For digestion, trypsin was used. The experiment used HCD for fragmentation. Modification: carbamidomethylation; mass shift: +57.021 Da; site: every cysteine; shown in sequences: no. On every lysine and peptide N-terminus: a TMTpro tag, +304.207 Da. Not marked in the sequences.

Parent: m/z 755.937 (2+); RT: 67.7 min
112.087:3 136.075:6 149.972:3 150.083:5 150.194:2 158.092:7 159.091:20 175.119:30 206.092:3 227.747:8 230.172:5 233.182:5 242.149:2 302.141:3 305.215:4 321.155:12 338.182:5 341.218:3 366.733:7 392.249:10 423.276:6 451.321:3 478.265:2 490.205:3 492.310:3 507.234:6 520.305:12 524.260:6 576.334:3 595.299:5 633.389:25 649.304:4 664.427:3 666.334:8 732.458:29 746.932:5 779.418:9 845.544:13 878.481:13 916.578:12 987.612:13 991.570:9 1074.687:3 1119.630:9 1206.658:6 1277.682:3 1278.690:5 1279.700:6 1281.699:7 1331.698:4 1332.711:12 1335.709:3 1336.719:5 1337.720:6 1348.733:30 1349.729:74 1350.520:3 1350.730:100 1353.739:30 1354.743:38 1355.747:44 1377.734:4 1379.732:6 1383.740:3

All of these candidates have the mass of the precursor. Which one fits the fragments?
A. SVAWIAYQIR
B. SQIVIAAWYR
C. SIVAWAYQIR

Answer: B

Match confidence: firm, 99%
Peak annotations: {"175.119": "y1", "338.182": "y2", "524.260": "y3", "595.299": "y4", "666.334": "y5", "779.418": "y6", "878.481": "y7", "991.570": "y8", "1119.630": "y9", "392.249": "b1", "520.305": "b2", "633.389": "b3", "732.458": "b4", "845.544": "b5", "916.578": "b6", "987.612": "b7", "158.092": "y1-NH3", "321.155": "y2-NH3", "507.234": "y3-NH3", "649.304": "y5-NH3", "492.310": "a2", "746.932": "parent-H2O++", "341.218": "internal QIV", "112.087": "immonium R-NH3", "136.075": "immonium Y", "159.091": "immonium W", "305.215": "whole tag"}